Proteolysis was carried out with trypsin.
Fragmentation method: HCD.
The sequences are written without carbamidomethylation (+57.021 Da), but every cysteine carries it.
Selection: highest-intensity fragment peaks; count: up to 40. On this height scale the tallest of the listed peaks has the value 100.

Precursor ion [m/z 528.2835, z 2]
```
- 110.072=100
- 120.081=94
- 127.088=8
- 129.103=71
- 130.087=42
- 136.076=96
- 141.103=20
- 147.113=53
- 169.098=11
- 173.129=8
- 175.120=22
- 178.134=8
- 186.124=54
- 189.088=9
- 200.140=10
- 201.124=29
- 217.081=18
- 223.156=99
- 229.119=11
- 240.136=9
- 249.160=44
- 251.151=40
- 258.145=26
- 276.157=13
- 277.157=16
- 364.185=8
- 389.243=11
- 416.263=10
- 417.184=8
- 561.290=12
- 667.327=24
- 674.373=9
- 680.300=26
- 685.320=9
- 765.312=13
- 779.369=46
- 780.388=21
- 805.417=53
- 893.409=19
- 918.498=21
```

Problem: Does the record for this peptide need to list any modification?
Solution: Modifications to report: none.

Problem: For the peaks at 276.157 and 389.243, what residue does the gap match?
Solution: That is a gap of 113.086, so it matches leucine or isoleucine (L/I) (residue mass 113.084).

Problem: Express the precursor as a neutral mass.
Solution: 1054.552 Da, found by subtracting 1.00728 from the m/z and multiplying the difference by 2.

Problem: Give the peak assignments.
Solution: 110.07 is immonium H; 129.10 is y1-H2O; 130.09 is y1-NH3; 147.11 is y1; 201.12 is internal DL-CO; 223.16 is a2; 229.12 is internal DL; 251.15 is b2; 258.15 is y2-H2O; 276.16 is y2; 364.19 is b3-H2O; 389.24 is y3; 417.18 is internal MLGD; 561.29 is y5; 667.33 is b6; 674.37 is y6; 805.42 is y7; 918.50 is y8

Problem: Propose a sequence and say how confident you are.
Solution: HIMLGDLEK - 99%

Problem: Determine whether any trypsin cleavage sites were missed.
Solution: The peptide contains none.